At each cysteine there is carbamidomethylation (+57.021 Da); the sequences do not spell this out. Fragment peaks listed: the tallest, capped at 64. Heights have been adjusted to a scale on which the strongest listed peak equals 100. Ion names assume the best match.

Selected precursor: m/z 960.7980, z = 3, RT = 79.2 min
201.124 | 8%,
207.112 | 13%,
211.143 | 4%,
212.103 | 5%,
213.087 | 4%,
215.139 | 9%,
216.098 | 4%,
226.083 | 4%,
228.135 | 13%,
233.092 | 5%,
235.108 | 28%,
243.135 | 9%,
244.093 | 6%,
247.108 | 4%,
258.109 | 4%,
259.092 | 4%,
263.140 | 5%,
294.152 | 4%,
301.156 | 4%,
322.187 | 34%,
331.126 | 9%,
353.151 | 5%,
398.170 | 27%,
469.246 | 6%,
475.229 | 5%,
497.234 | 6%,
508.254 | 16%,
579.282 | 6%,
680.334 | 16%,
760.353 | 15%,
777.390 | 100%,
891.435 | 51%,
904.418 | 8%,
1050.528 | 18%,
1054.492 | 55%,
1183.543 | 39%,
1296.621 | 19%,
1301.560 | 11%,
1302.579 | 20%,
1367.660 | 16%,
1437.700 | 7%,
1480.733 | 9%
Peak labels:
- y2+, 322.19
- y4+, 508.25
- y5+, 579.28
- y6+, 680.33
- y7+, 777.39
- y8+, 891.44
- y9+, 1054.49
- y10+, 1183.54
- y11+, 1296.62
- y12+, 1367.66
- y13+, 1480.73
- b2+, 235.11
- b3+, 398.17
- b4+, 497.23
- b11+, 1301.56
- y7-NH3+, 760.35
- a2+, 207.11
- a4+, 469.25
- int LS, 201.12
- int NP, 212.10
- int EL-CO, 215.14
- int NE-CO, 216.10
- int NE-H2O, 226.08
- int EL, 243.14
- int NE, 244.09
- int AGE, 258.11
- int YV, 263.14
- int SNE, 331.13
Candidate: YAYVMTELSNEVIALEYNPTAGEFR (0.99)
Mods: none; Monoisotopic mass: 2879.3688 Da; Backbone bonds with an ion: 15 of 24; Organism: Bacillus subtilis; Observed mass: 2879.372 Da

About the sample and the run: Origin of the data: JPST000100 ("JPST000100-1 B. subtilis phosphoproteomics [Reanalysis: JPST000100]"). Taxon: Bacillus subtilis. The peptides result from digestion with trypsin. Recorded on TripleTOF 5600.